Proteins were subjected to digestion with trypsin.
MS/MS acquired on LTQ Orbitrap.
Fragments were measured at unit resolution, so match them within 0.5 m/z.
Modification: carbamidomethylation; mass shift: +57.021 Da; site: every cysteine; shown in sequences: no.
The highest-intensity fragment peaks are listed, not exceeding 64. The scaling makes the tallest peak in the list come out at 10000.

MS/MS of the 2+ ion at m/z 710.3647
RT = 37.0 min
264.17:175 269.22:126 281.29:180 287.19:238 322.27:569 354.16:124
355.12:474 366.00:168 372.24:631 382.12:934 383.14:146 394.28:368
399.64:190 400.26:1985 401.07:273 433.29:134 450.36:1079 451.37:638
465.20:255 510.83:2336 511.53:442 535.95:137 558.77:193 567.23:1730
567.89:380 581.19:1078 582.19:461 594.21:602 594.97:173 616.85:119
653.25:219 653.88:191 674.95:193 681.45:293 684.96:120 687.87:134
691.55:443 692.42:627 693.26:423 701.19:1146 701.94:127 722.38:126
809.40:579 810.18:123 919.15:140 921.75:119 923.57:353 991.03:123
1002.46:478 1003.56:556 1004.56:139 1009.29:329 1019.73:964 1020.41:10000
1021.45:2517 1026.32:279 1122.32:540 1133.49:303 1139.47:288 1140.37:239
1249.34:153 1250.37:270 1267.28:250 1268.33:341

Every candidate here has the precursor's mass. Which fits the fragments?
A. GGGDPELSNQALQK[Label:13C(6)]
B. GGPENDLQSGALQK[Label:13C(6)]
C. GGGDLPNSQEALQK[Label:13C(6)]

Final answer: C, GGGDLPNSQEALQK[Label:13C(6)]. For the b and y ions, the match counts are 11 for A, 8 for B and 18 for C.

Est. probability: 99%
Fragment ions: y9 at 1020.41; y9 iso1 at 1021.45; y9(2+) at 510.83; b5 at 400.26; y10(2+) at 567.23; p-18(2+) at 701.19; b5-18 at 382.12; a5 at 372.24; y9-17 at 1003.56; b12-17 at 1122.32; y9-18 at 1002.46; y3 at 394.28; y8 at 923.57; b11-17 at 1009.29; y10 at 1133.49; b12 at 1139.47; b11 at 1026.32; b5 iso1 at 401.07; b13-17 at 1250.37; y4 at 465.20; b12 iso1 at 1140.37; b4 at 287.19; y12(2+) at 653.25; b5-18 iso1 at 383.14; y9-17 iso1 at 1004.56